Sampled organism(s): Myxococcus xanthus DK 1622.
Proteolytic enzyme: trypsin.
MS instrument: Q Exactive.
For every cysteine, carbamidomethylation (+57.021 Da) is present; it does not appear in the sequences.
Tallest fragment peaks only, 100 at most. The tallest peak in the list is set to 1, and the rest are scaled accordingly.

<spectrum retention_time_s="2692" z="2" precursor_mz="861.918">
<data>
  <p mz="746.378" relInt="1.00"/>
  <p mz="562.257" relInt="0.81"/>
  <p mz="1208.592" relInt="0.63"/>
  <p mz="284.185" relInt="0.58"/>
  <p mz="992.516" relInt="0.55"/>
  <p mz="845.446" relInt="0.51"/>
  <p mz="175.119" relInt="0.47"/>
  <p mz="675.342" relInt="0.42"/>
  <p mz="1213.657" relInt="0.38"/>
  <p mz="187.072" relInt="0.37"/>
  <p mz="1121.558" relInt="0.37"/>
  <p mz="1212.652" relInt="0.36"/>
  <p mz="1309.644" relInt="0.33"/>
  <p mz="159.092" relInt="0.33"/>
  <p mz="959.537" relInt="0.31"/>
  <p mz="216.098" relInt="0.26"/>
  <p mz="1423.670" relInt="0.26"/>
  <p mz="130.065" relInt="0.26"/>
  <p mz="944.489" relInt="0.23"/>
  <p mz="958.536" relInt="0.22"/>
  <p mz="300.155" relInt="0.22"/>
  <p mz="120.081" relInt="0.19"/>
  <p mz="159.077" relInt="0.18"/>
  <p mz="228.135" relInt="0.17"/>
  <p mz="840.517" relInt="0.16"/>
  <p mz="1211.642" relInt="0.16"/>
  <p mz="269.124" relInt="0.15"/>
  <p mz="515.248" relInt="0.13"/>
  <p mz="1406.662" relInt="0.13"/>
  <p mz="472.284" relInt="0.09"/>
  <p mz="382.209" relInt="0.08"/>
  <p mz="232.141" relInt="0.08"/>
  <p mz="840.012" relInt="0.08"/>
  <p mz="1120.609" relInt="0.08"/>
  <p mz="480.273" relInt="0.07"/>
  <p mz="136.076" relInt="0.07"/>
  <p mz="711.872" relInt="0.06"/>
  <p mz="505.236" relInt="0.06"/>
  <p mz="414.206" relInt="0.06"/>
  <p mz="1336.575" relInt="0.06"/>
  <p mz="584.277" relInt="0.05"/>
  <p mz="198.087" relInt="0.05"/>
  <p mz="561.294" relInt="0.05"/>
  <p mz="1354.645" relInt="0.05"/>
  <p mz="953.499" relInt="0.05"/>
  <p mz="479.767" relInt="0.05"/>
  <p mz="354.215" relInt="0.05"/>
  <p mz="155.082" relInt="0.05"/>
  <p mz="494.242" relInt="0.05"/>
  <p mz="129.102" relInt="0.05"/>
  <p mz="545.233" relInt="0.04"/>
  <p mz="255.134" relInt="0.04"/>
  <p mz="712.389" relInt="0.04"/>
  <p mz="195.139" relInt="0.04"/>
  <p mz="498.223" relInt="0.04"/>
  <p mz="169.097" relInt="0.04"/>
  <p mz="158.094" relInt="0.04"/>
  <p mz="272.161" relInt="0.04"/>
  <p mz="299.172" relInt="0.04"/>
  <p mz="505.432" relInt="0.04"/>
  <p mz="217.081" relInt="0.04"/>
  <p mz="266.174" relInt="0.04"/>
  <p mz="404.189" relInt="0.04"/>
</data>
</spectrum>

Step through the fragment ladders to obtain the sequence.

Precursor: m/z 861.918; charge: 2+; neutral mass: 1721.821 Da.

With water plus a proton (19.018) as the starting point, the y ladder from the C-terminus reads:
y1 175.119: +156.101 = R
y3 404.189: +229.070 = a mass that would fit D + N
y4 505.236: +101.047 = T
y5 562.257: +57.021 = G
y6 675.342: +113.085 = L/I
y7 746.378: +71.036 = A
y8 845.446: +99.068 = V
y9 992.516: +147.070 = F
y10 1121.558: +129.042 = E
y11 1208.592: +87.034 = S
y12 1309.644: +101.052 = T
y13 1423.670: +114.026 = N
The whole peptide (MH+) lies 299.16 above the last y ion, matching a mass that would fit L/I + W

The b series goes from the N-terminus, and its starting value is a proton (1.007):
b? 187.072: +186.065 = a mass that would fit W, or A + D, or E + G
b? 300.155: +113.083 = L/I
b? 515.248: +215.093 = a mass that would fit N + T, or Q + S

What the steps support is <186.065>LNTSEFVALGT<229.070>R; they leave the rest open. L stands for leucine or isoleucine, which have the same mass.

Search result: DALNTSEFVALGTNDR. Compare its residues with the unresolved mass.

186.065 = DA (calculated 186.064)
229.070 = ND (calculated 229.070)
Total: 1721.822 Da calculated, 1721.821 Da from the precursor.

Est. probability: 0.99
Labelled peaks: Imm-F (120.081); y1-NH3+ (158.094); a2+ (159.077); y1+ (175.119); b2+ (187.072); internal NT-H2O (198.087); internal NT (216.098); internal SE (217.081); internal LN (228.135); a3+ (272.161); internal ALN (299.172); b3+ (300.155); y3+ (404.189); b5-NH3+ (498.223); y4+ (505.236); b5+ (515.248); y5-NH3+ (545.233); y5+ (562.257); y6+ (675.342); y7+ (746.378); y8+ (845.446); y9+ (992.516); y10+ (1121.558); y11+ (1208.592); y12+ (1309.644); y13-NH3+ (1406.662); y13+ (1423.670)